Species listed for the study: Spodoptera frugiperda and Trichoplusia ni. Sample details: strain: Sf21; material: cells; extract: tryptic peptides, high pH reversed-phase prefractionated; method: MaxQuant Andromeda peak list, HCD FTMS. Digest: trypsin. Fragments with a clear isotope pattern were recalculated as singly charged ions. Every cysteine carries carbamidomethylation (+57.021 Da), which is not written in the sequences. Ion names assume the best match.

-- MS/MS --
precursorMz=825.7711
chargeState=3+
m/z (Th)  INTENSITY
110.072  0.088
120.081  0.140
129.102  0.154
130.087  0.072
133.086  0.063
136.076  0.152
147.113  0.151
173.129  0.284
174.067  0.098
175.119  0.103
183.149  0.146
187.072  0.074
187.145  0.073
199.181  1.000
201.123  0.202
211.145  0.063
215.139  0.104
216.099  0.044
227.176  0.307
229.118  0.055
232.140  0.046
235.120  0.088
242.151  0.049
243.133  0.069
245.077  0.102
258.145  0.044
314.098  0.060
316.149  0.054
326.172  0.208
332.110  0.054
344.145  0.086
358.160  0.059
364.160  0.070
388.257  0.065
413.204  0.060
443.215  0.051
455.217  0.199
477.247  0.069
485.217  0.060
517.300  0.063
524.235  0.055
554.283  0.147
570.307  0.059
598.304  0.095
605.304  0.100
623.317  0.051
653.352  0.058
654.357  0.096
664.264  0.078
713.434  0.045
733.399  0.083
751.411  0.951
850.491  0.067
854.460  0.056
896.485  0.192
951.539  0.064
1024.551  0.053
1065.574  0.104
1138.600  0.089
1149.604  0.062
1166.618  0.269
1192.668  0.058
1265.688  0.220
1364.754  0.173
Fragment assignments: {"a2": 199.181, "y6": 751.411, "b2": 227.176, "internal VT-CO": 173.129, "y10": 1166.618, "y11": 1265.688, "internal PID": 326.172, "internal VT": 201.123, "internal PIDE": 455.217, "y12": 1364.754, "y1-H2O": 129.102, "y1": 147.113, "internal PIDEV": 554.283, "internal PI-CO": 183.149, "y9": 1065.574, "internal IE-CO": 215.139, "internal ED": 245.077, "internal PHELQ": 605.304, "y5": 654.357, "internal PH": 235.120, "Imm-H": 110.072, "internal DEV": 344.145, "y6-H2O": 733.399, "y1-NH3": 130.087, "internal PHE": 364.160, "internal IE": 243.133, "internal PHEL": 477.247, "y3": 388.257, "y4": 517.300, "internal PI": 211.145, "y10-NH3": 1149.604, "internal EDS-H2O": 314.098, "internal DSPI": 413.204, "internal IED": 358.160, "internal PIDEVV": 653.352, "y15 2+": 854.460, "internal ID": 229.118, "internal EDS": 332.110, "internal DEVV": 443.215, "internal LQ": 242.151, "internal TN": 216.099, "y2-NH3": 258.145}
Top candidate: LIEDSPIDEVVVTNTVPHELQK [0.99]
Bond coverage: 11 of 21
Observed mass: 2474.291 Da
Stretches of unproven order: E3-I7, D8-V10, N14-V16, L20-Q21